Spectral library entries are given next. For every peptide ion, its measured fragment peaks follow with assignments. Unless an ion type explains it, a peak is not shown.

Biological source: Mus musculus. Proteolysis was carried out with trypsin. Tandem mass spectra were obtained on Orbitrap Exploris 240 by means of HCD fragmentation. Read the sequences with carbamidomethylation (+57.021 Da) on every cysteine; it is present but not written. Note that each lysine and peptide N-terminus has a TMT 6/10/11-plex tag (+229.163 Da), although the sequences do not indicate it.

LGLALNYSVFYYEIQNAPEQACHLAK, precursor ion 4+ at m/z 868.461
110.0712 30 imm(H)
120.0807 57 imm(F)
136.0756 100 imm(Y)
227.1025 7 int. PE
228.1342 6 int. LN
230.1698 21 tag ion
242.1497 7 int. IQ
243.1087 6 int. QN
265.1181 6 int. YE-CO
283.1439 11 int. FY-CO
293.1131 29 int. YE
299.1387 12 int. YY-CO
311.1385 9 int. FY
314.1460 6 int. QNA
327.1336 8 int. YY
355.1611 10 int. PEQ
376.2757 22 y1
426.1981 6 int. APEQ
447.3130 33 y2
456.1763 9 int. YYE
513.3598 13 b3
560.3972 27 y3
584.3973 44 b4
641.8425 52 y9++
677.3608 20 y10++
697.4803 33 b5
723.2856 6 int. PEQACH
734.3829 10 y11++
789.4067 6 y12-H2O++
789.9000 20 y12-NH3++
811.5244 55 b6
854.9536 6 y13++
857.4871 20 y5
928.5242 19 y6
974.5878 17 b7
1024.5217 11 y24+++
1039.5565 5 y7-NH3
1043.6095 37 b8-H2O
1056.5812 7 y7
1061.6201 27 b8
1142.6782 12 b9-H2O
1160.6897 30 b9
1282.6779 43 y9
1307.7571 19 b10
1353.7166 7 y10
1470.8195 6 b11
Confidence: very high, 99%

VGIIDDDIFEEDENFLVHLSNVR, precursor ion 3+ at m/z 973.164
110.0712 28 imm(H)
120.0807 60 imm(F)
175.1188 10 y1
223.1552 4 int. HL-CO
230.1698 16 tag ion
231.0612 3 int. DD
237.1346 4 int. VH
245.0765 5 int. ED
249.1233 4 int. FE-CO
251.1501 6 int. HL
277.1181 13 int. FE
301.2437 4 a1
329.2383 7 b1
346.0881 6 int. DDD
356.1083 5 int. EED-H2O
363.2061 13 y6++
374.1188 4 int. EED
386.2598 6 b2
388.2294 4 y3
406.1601 3 int. FEE
459.1721 5 int. IDDD
471.3489 5 a3
475.2620 23 y4
499.3438 24 b3
521.1871 4 int. FEED
588.3463 27 y5
612.4277 18 b4
708.3782 5 y6-NH3
725.4044 51 y6
727.4553 13 b5
824.4731 33 y7
842.4824 14 b6
937.5565 20 y8
957.5087 100 b7
1042.5991 5 a8
1070.5924 48 b8
1084.6266 10 y9
1189.6638 4 a9
1198.6700 12 y10
1217.6627 17 b9
1327.7107 7 y11
1346.7040 10 b10
1442.7394 8 y12
1475.7479 4 b11
1571.7769 6 y13
1590.7638 4 b12
1700.8196 5 y14
Confidence: very high, 99%